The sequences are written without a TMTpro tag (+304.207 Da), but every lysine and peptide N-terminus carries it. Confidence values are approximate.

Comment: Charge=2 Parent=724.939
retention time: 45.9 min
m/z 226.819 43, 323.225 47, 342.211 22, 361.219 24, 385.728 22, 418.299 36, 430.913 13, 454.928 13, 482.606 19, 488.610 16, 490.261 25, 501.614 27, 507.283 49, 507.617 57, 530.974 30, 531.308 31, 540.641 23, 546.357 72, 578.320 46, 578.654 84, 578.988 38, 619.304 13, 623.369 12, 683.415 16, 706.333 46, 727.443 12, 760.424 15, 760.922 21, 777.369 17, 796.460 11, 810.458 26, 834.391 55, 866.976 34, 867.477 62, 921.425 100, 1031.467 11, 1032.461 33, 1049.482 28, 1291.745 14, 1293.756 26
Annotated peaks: 623.369 (y3 +DGK), 727.443 (b4)
Suggested sequence: ATIHVDGK (fairly high)
Calculated mass: 1447.8644 Da | Matched intensity: 2% | Bond coverage: 2 of 7 | Observed mass: 1447.863 Da

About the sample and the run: Peptides were generated by digestion with trypsin. Instrument of acquisition: Orbitrap Fusion Lumos.